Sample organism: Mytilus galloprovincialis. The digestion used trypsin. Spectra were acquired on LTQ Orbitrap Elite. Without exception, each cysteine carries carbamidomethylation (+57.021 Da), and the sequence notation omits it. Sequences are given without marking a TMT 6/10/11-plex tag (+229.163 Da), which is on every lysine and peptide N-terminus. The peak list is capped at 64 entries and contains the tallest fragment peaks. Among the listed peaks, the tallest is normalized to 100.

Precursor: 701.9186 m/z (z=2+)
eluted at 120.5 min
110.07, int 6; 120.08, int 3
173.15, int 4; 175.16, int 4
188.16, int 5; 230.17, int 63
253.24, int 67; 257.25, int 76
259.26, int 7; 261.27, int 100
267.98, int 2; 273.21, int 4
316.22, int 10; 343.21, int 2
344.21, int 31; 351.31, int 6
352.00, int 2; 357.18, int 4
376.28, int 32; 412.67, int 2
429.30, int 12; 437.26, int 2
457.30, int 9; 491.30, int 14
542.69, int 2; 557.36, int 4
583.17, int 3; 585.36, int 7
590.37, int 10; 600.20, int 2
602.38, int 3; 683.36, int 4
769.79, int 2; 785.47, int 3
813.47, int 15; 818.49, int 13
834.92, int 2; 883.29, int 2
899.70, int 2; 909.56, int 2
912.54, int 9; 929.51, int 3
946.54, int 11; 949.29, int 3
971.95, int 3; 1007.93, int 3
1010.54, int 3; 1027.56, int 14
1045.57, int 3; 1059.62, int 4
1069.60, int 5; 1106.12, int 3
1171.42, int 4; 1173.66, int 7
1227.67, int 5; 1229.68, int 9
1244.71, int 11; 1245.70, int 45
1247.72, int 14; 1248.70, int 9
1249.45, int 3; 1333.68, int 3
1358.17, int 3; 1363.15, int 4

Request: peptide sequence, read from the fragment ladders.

The precursor, m/z 701.9186 with charge state 2+, has neutral mass 1401.823 Da.

y fragments, read from the C-terminus, starting with one water and one proton (19.018):
y1 376.28: +357.26 = K(+229.16)
y2 491.30: +115.02 = D
y3 590.37: +99.07 = V
y5 818.49: +228.12 = tentatively D + L/I, or E + V, order unknown
y6 946.54: +128.05 = Q
y7 1059.62: +113.08 = L/I
The last y ion falls 343.21 short of MH+, which corresponds to N with the terminal +229.16

For the b series, read from the N-terminus and start from a proton (1.007):
b1 344.21: +343.20 = N with the terminal +229.16
b2 457.30: +113.09 = L/I
b3 585.36: +128.06 = Q
b5 813.47: +228.11 = tentatively D + L/I, or E + V, or M + P, order unknown
b6 912.54: +99.07 = V
b7 1027.56: +115.02 = D
The last b ion falls 357.26 short of MH+ minus water, which corresponds to K(+229.16)

Combined: NLQ{228.11}VDK. These steps give only the mass of each gap. Mass does not tell L from I, so L stands for either.

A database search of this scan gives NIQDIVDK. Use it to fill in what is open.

DI accounts for the 228.11 gap (calc. 228.111).
Peptide mass: 1401.823 Da (calculated).

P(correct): 0.99
Matched peaks: 230.17 is cleaved tag; 376.28 is y1+; 344.21 is b1+; 813.47 is b5+; 491.30 is y2+; 1027.56 is b7+; 818.49 is y5+; 429.30 is a2+; 946.54 is y6+; 590.37 is y3+; 316.22 is a1+; 457.30 is b2+; 912.54 is b6+; 585.36 is b3+; 357.18 is int. IQD; 1059.62 is y7+; 683.36 is b4-NH3+; 557.36 is a3+; 1010.54 is b7-NH3+; 785.47 is a5+; 929.51 is y6-NH3+